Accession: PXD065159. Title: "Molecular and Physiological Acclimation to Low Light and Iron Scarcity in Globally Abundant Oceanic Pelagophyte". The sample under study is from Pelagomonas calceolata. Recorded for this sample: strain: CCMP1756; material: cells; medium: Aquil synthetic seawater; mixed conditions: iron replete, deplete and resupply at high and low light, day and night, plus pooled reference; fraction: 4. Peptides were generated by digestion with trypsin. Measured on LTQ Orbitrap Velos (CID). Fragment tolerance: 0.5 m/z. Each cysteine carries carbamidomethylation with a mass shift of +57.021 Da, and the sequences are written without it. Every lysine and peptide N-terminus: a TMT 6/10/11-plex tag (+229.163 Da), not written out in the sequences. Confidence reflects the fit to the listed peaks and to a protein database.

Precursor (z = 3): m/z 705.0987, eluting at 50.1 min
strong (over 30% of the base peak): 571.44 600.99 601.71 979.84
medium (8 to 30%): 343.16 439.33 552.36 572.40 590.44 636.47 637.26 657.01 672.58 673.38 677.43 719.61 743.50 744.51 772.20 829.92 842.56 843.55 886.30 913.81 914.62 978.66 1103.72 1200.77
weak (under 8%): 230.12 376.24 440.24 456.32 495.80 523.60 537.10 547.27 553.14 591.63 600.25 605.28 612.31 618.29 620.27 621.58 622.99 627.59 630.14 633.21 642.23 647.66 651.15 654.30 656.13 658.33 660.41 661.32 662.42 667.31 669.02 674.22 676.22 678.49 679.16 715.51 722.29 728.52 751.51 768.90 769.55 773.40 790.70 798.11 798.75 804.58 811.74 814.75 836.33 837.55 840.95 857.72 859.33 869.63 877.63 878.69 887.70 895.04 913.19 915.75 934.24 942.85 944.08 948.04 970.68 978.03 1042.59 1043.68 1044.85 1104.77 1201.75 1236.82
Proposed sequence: LLDTAVAPPESGKK
Posterior probability: 0.99
Elemental formula: C87[13C]12H168N19[15N]3O27; Calculated monoisotopic mass: 2112.2763 Da; Matched intensity: 45%; Bond coverage: 10 of 13
Annotation:
- 343.16: b1+
- 376.24: y1+
- 439.33: y4++ or b2-NH3+
- 456.32: b2+
- 552.36: y6++
- 571.44: b3+
- 572.40: b3+ iso1
- 600.99: y7++
- 636.47: y8++
- 672.58: b4+
- 673.38: b4+ iso1
- 743.50: b5+
- 744.51: b5+ iso1
- 772.20: y11++
- 829.92: y12++
- 842.56: b6+
- 843.55: b6+ iso1
- 869.63: b13++
- 877.63: y4+
- 886.30: y13++
- 1103.72: y6+
- 1104.77: y6+ iso1
- 1200.77: y7+
- 1201.75: y7+ iso1
- 1236.82: b10+